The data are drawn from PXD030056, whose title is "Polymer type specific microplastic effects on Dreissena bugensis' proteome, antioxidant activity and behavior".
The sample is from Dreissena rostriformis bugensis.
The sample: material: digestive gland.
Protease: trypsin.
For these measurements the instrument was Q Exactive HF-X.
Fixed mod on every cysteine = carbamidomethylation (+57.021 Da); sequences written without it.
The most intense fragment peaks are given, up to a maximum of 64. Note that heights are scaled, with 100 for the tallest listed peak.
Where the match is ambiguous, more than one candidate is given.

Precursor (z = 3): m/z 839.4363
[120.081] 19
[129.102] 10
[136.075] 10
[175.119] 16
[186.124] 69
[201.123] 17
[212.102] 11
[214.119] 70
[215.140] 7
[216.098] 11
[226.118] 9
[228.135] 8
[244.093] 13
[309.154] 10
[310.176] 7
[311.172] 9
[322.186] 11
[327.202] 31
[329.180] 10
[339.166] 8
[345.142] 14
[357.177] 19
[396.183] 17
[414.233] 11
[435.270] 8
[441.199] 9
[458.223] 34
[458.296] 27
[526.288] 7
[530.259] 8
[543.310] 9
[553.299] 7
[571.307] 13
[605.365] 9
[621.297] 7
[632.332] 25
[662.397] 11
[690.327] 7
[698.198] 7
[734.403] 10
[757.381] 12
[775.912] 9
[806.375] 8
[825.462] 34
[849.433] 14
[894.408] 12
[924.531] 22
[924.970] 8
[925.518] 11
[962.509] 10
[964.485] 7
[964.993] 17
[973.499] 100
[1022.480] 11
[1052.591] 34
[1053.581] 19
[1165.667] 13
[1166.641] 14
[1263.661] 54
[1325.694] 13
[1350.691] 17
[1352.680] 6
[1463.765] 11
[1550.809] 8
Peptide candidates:
#1 LTNELPPNSPQCIQVYNIIFR, probability 0.99
Modifications: only the fixed ones
Calculated monoisotopic mass: 2515.2893 Da
Intensity explained: 46%
Bonds covered: 15 of 20
Protein: Piwi (DPMN_150059, A0A9D4J1P3)
Protein positions: 265-285
Order not shown by the fragments: L1-T2, P7-S9, P10-Q11, N17-I18
Ions assigned: 175.12 y1, 322.19 y2, 435.27 y3, 662.40 y5, 825.46 y6, 924.53 y7, 1052.59 y8, 1165.67 y9, 1325.69 y10, 1550.81 y12, 775.91 y12++, 924.97 y15++, 973.50 y16++, 215.14 b2, 329.18 b3, 458.22 b4, 571.31 b5, 964.49 y16-H2O++, 964.99 y16-NH3++, 311.17 b3-H2O, 441.20 b4-NH3, 553.30 b5-H2O, 543.31 a5, 309.15 internal-PPN, 339.17 internal-NEL-H2O, 345.14 internal-TNE, 357.18 internal-NEL, 621.30 internal-PPNSPQ, 120.08 immonium F, 136.08 immonium Y